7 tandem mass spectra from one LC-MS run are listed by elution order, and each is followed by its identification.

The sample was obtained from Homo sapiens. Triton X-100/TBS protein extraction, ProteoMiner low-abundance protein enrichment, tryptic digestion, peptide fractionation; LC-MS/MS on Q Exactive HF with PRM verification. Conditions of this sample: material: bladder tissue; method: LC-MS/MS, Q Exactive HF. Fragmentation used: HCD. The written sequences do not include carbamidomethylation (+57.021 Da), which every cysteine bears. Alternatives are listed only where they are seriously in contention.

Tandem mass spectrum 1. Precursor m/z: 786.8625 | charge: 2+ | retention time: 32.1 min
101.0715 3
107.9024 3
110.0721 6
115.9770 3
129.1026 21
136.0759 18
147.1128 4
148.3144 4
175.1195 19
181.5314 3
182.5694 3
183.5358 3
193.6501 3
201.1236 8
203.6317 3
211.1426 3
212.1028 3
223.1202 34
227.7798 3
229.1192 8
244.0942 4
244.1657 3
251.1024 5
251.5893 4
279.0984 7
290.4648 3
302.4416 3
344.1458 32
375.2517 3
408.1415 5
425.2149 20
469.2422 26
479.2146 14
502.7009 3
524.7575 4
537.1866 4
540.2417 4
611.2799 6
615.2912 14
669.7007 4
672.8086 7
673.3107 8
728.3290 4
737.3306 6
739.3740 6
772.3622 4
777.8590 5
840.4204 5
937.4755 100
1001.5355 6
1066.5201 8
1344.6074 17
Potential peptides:
1) VEDYEPTKADSYR | 0.99
PTMs: none | Elemental formula: C68H101N17O26
What each peak is:
175.1195 → y(1)
425.2149 → y(3)
540.2417 → y(4)
611.2799 → y(5)
739.3740 → y(6)
840.4204 → y(7)
937.4755 → y(8)
469.2422 → y(8)(2+)
1066.5201 → y(9)
615.2912 → y(10)(2+)
1344.6074 → y(11)
672.8086 → y(11)(2+)
737.3306 → y(12)(2+)
229.1192 → b(2)
344.1458 → b(3)
524.7575 → y(9)-H2O(2+)
728.3290 → y(12)-H2O(2+)
201.1236 → a(2)
777.8590 → precursor-H2O(2+)
251.1024 → int(SY)
279.0984 → int(DY)
408.1415 → int(EDY)
537.1866 → int(EDYE)
136.0759 → immonium Y
673.3107 → y(11)(2+)+i

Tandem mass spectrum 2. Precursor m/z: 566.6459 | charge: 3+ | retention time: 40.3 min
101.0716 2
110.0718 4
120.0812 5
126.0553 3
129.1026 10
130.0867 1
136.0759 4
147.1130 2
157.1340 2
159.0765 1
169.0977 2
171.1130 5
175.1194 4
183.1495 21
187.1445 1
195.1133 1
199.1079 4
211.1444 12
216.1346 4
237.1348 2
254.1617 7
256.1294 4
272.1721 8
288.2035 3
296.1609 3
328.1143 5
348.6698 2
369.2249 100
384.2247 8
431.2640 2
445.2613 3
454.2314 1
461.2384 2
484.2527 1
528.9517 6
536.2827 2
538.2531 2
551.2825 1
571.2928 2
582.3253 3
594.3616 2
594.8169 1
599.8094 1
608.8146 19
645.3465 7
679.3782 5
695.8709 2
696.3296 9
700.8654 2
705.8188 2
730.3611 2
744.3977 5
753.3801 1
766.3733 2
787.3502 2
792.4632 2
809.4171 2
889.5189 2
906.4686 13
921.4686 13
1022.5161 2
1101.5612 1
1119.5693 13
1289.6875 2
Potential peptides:
1) LPPTPASKPLPDDPRP | 0.99
PTMs: none | Elemental formula: C77H124N20O23 | Protein: NF-kappa-B inhibitor beta (NFKBIB, Q15653)
What each peak is:
272.1721 → y(2)
369.2249 → y(3)
484.2527 → y(4)
696.3296 → y(6)
348.6698 → y(6)(2+)
809.4171 → y(7)
906.4686 → y(8)
1289.6875 → y(12)
645.3465 → y(12)(2+)
695.8709 → y(13)(2+)
744.3977 → y(14)(2+)
528.9517 → y(15)(3+)
211.1444 → b(2)
792.4632 → b(8)
889.5189 → b(9)
445.2613 → b(9)(2+)
254.1617 → y(2)-H2O
183.1495 → a(2)
159.0765 → int(AS)
169.0977 → int(PA)
171.1130 → int(PT-CO)
195.1133 → int(PP)
199.1079 → int(PT)
216.1346 → int(SK)
256.1294 → int(PAS)
296.1609 → int(PPT)
328.1143 → int(PDD)
384.2247 → int(PASK)
454.2314 → int(PTPAS)
538.2531 → int(PLPDD)
551.2825 → int(PPTPAS)
582.3253 → int(PTPASK)
594.3616 → int(PASKPL)

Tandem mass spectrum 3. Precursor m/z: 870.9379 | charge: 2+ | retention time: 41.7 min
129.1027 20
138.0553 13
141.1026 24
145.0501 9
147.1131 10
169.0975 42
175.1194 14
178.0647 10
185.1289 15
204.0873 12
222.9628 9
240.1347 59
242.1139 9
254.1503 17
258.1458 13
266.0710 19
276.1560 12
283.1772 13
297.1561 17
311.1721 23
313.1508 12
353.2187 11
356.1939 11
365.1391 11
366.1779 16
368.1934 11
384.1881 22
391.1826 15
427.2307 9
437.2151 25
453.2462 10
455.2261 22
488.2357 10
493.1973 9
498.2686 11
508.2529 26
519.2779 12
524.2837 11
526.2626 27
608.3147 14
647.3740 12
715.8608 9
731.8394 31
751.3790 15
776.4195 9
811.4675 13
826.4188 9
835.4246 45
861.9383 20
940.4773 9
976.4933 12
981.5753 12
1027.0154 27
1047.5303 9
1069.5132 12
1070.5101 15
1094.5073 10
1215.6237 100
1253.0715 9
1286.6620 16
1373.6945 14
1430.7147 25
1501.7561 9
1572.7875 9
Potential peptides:
1) APAAGSAPAAAEEKKDEK | 0.99
PTMs: none | Elemental formula: C73H121N21O28 | Protein: Large ribosomal subunit protein P2 (RPLP2, P05387)
What each peak is:
147.1131 → y(1)
276.1560 → y(2)
391.1826 → y(3)
519.2779 → y(4)
647.3740 → y(5)
776.4195 → y(6)
976.4933 → y(8)
1047.5303 → y(9)
1215.6237 → y(11)
608.3147 → y(11)(2+)
1286.6620 → y(12)
1373.6945 → y(13)
1430.7147 → y(14)
715.8608 → y(14)(2+)
1501.7561 → y(15)
751.3790 → y(15)(2+)
1572.7875 → y(16)
835.4246 → y(17)(2+)
169.0975 → b(2)
240.1347 → b(3)
311.1721 → b(4)
368.1934 → b(5)
455.2261 → b(6)
526.2626 → b(7)
1094.5073 → b(13)
129.1027 → y(1)-H2O
258.1458 → y(2)-H2O
826.4188 → y(17)-H2O(2+)
437.2151 → b(6)-H2O
508.2529 → b(7)-H2O
141.1026 → a(2)
283.1772 → a(4)
427.2307 → a(6)
498.2686 → a(7)
861.9383 → precursor-H2O(2+)
297.1561 → int(PAAG)
313.1508 → int(GSAP)
384.1881 → int(PAAGS)

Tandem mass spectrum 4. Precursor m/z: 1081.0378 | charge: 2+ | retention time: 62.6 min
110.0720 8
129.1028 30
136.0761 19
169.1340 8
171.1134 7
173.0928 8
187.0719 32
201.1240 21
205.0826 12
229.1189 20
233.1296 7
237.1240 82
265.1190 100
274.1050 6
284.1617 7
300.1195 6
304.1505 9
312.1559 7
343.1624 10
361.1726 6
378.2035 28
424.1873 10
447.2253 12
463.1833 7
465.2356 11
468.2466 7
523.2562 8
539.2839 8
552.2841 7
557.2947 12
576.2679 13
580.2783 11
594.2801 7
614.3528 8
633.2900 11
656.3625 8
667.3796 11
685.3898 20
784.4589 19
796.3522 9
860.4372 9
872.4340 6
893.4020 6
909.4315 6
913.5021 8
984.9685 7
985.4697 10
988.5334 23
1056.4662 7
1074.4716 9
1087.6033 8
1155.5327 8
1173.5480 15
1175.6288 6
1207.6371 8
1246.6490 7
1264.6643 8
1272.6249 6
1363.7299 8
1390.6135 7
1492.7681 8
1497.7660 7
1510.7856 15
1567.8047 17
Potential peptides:
1) TYLSEGPYYVKPVSTTAVEG | 0.99
PTMs: none | Elemental formula: C99H149N21O33 | Protein: 26S proteasome non-ATPase regulatory subunit 5 (PSMD5, Q16401)
What each peak is:
205.0826 → y(2)
304.1505 → y(3)
860.4372 → y(9)
988.5334 → y(10)
1087.6033 → y(11)
1510.7856 → y(14)
1567.8047 → y(15)
265.1190 → b(2)
378.2035 → b(3)
465.2356 → b(4)
594.2801 → b(5)
1074.4716 → b(9)
1173.5480 → b(10)
1497.7660 → b(13)
187.0719 → y(2)-H2O
1492.7681 → y(14)-H2O
447.2253 → b(4)-H2O
576.2679 → b(5)-H2O
633.2900 → b(6)-H2O
893.4020 → b(8)-H2O
1056.4662 → b(9)-H2O
1155.5327 → b(10)-H2O
237.1240 → a(2)
171.1134 → int(AV)
173.0928 → int(TA)
201.1240 → int(LS)
229.1189 → int(VE)
274.1050 → int(SEG)
284.1617 → int(PVS)
361.1726 → int(STTA)
424.1873 → int(PYY)
523.2562 → int(PYYV)
557.2947 → int(PVSTTA)
136.0761 → immonium Y

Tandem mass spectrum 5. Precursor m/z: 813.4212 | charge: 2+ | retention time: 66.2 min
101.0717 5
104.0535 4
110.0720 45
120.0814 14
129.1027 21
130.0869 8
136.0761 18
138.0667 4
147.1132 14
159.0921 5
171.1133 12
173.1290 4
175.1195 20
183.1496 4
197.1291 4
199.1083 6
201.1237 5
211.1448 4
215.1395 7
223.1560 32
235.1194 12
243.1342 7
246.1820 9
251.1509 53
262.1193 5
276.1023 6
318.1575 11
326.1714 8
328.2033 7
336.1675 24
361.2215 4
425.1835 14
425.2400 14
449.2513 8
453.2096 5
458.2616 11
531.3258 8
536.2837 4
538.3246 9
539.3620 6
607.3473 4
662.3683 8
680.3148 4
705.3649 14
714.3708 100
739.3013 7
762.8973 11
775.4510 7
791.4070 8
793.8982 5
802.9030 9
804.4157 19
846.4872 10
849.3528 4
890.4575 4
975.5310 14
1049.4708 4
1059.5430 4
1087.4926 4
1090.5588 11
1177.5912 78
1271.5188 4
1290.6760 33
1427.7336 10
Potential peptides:
1) TPHLSDEALMGLSVR | 0.99
PTMs: none | Elemental formula: C69H116N20O23S | Protein: Transcription factor MafF (MAFF, Q9ULX9)
What each peak is:
175.1195 → y(1)
361.2215 → y(3)
531.3258 → y(5)
662.3683 → y(6)
775.4510 → y(7)
846.4872 → y(8)
975.5310 → y(9)
1090.5588 → y(10)
1177.5912 → y(11)
1290.6760 → y(12)
1427.7336 → y(13)
714.3708 → y(13)(2+)
762.8973 → y(14)(2+)
199.1083 → b(2)
336.1675 → b(3)
449.2513 → b(4)
536.2837 → b(5)
705.3649 → y(13)-H2O(2+)
318.1575 → b(3)-H2O
171.1133 → a(2)
804.4157 → precursor-H2O(2+)
173.1290 → int(LS-CO)
201.1237 → int(LS)
223.1560 → int(HL-CO)
235.1194 → int(PH)
251.1509 → int(HL)
453.2096 → int(HLSD)
104.0535 → immonium M
110.0720 → immonium H

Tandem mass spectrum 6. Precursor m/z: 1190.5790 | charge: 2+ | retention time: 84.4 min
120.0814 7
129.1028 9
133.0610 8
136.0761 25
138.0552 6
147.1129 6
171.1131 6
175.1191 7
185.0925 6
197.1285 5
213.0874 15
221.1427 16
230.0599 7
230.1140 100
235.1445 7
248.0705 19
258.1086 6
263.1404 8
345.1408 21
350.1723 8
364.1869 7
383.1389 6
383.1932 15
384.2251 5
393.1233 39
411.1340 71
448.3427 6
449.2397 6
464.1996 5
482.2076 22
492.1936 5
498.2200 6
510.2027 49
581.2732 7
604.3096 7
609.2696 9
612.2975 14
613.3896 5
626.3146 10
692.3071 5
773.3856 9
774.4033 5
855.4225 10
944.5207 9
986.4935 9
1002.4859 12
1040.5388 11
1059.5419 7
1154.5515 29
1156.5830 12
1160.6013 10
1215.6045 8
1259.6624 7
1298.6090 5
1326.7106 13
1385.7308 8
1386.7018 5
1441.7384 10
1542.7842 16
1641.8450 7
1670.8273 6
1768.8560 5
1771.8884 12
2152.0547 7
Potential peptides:
1) CSYVVTN(deam)GLGINVFKDPVADPN | 0.95
PTMs: deamidation on N7 | Elemental formula: C105H162N26O35S | Protein: Nicotinamide phosphoribosyltransferase (NAMPT, P43490)
What each peak is:
133.0610 → y(1)
230.1140 → y(2)
345.1408 → y(3)
612.2975 → y(6)
855.4225 → y(8)
1002.4859 → y(9)
1215.6045 → y(11)
1670.8273 → y(16)
1771.8884 → y(17)
248.0705 → b(2)
411.1340 → b(3)
510.2027 → b(4)
609.2696 → b(5)
1768.8560 → b(16)
213.0874 → y(2)-NH3
498.2200 → y(5)-NH3
230.0599 → b(2)-H2O
393.1233 → b(3)-H2O
492.1936 → b(4)-H2O
692.3071 → b(6)-H2O
383.1389 → a(3)
482.2076 → a(4)
581.2732 → a(5)
171.1131 → int(GL)
197.1285 → int(PV)
235.1445 → int(YV-CO)
263.1404 → int(YV)
350.1723 → int(SYV)
383.1932 → int(DPVA)
384.2251 → int(GINV)
449.2397 → int(SYVV)
120.0814 → immonium F
136.0761 → immonium Y

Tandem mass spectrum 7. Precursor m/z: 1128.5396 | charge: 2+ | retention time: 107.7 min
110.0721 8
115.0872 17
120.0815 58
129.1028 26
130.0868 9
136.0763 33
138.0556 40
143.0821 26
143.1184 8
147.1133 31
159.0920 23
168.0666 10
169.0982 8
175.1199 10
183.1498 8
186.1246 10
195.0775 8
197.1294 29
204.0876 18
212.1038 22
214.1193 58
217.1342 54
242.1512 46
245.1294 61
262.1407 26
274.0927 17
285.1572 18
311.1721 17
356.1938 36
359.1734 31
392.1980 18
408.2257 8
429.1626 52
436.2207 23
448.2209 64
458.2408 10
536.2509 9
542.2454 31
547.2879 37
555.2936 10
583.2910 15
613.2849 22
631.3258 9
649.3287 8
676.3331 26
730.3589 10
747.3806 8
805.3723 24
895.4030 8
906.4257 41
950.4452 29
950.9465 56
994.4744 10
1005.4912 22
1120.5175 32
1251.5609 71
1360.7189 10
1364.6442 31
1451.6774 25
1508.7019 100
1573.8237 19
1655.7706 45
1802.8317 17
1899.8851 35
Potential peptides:
1) AAVNPFFGSLMDVTEEVWDK at M+1 | 0.90
PTMs: none | Elemental formula: C103H151N23O32S
What each peak is:
147.1133 → y(1)
262.1407 → y(2)
448.2209 → y(3)
547.2879 → y(4)
676.3331 → y(5)
805.3723 → y(6)
906.4257 → y(7)
1005.4912 → y(8)
1120.5175 → y(9)
1251.5609 → y(10)
1364.6442 → y(11)
1451.6774 → y(12)
1508.7019 → y(13)
1655.7706 → y(14)
1802.8317 → y(15)
1899.8851 → y(16)
950.4452 → y(16)(2+)
143.0821 → b(2)
242.1512 → b(3)
356.1938 → b(4)
747.3806 → b(7)
129.1028 → y(1)-H2O
130.0868 → y(1)-NH3
436.2207 → b(5)-NH3
583.2910 → b(6)-NH3
730.3589 → b(7)-NH3
115.0872 → a(2)
186.1246 → int(VN-CO)
212.1038 → int(NP)
214.1193 → int(VN)
217.1342 → int(PF-CO)
245.1294 → int(PF)
285.1572 → int(AVN)
311.1721 → int(VNP)
359.1734 → int(NPF)
392.1980 → int(PFF)
458.2408 → int(VNPF)
536.2509 → int(PFFGS)
120.0815 → immonium F
159.0920 → immonium W
950.9465 → y(16)(2+)+i